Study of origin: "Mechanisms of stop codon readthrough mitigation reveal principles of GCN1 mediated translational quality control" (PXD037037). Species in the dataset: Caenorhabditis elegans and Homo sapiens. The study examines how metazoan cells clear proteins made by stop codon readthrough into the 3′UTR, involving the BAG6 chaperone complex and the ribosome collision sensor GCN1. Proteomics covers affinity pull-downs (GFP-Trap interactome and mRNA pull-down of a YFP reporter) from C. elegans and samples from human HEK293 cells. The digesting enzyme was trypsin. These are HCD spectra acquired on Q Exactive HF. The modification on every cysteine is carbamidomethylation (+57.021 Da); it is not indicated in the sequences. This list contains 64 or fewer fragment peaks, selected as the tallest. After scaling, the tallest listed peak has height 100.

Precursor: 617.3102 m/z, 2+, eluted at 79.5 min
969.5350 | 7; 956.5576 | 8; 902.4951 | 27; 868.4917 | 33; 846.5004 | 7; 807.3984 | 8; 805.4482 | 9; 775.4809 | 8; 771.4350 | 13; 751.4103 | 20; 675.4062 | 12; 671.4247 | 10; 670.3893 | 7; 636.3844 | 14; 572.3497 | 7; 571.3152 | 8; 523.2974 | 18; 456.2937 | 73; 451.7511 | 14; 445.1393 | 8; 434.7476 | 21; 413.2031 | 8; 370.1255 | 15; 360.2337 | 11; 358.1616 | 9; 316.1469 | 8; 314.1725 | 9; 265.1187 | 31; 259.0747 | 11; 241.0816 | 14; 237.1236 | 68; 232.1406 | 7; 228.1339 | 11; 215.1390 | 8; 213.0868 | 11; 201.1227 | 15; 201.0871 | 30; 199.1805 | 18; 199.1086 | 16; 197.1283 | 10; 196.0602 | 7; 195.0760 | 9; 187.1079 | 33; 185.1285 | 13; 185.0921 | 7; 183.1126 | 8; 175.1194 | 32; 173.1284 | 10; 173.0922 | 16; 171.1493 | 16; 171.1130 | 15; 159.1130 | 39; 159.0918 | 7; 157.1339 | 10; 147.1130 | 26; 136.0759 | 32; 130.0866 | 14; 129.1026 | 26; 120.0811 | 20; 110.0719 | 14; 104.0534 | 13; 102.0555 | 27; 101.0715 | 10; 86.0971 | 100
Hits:
1. [Gln->pyro-Glu]-QEELDLYGRK - very strong
PTMs: cyclisation to pyroglutamate on the N-terminus; Formula: C54H84N14O19; Theoretical neutral mass: 1232.6037 Da; Matched intensity: 30%; Source protein: formate--tetrahydrofolate ligase (CELE_K07E3.4, Q21284); Residues: 43-52; Measured neutral mass: 1232.606 Da; Order taken from the database: Q1-E2, G8-R9
Peaks accounted for: 86.0971 (imm L/I) | 101.0715 (imm Q) | 102.0555 (imm E) | 129.1026 (y1-H2O) | 130.0866 (y1-NH3) | 136.0759 (imm Y) | 147.1130 (y1) | 213.0868 (a2) | 241.0816 (b2) | 358.1616 (int ELD) | 360.2337 (y3) | 370.1255 (b3) | 523.2974 (y4) | 636.3844 (y5) | 751.4103 (y6)
Further peaks fit a co-eluting peptide: TYTPTVDPALR, 2+, precursor 617.33. Ions: 175.1194 (y1) | 265.1187 (b2) | 456.2937 (y4) | 670.3893 (y6) | 771.4350 (y7) | 868.4917 (y8) | 969.5350 (y9)